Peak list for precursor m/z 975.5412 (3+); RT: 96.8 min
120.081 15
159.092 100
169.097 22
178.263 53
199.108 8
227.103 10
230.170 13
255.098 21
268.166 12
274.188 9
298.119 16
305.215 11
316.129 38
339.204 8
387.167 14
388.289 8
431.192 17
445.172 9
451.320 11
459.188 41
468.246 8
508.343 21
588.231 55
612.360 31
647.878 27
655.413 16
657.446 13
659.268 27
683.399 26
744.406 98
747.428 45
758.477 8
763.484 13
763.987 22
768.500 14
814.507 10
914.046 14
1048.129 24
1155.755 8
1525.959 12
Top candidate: [+42.0106]-TEWEAATPAVAETPDIK[+304.2071]LFGK[+304.2071]
Match confidence: 99%
Mods: acetylation on the N-terminus, a TMTpro tag on K17 and a TMTpro tag on K21; Mass error: +6.5 ppm; Intensity explained: 61%; Backbone bonds with an ion: 10 of 20; Source protein: Small ribosomal subunit protein uS7 (Rps5, P97461); Position in protein: 2-22; Taxon: Mus musculus; Measured neutral mass: 2923.602 Da
Marked peaks: 120.081 imm. F, 159.092 imm. W, 169.097 int(PA), 199.108 int(TP), 255.098 b2-H2O+, 268.166 int(PAV), 298.119 int(EW-H2O), 305.215 intact tag, 316.129 int(EW), 339.204 int(PAVA), 387.167 int(WEA), 431.192 a3+, 445.172 int(EWE), 451.320 y1+, 459.188 b3+, 468.246 int(PAVAE), 508.343 y2+, 588.231 b4+, 655.413 y3+, 657.446 y6++, 659.268 b5+, 758.477 int(PDIK[+304.2071]), 763.484 y8++, 763.987 y8++ isotope, 768.500 y4+, 914.046 y11++, 1525.959 y8+

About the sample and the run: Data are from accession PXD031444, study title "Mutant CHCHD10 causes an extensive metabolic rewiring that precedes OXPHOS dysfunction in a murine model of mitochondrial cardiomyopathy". Source species: Mus musculus. Conditions of this sample: material: heart. The enzyme used for digestion was trypsin. Note that the data were acquired on Orbitrap Fusion Lumos with HCD fragmentation.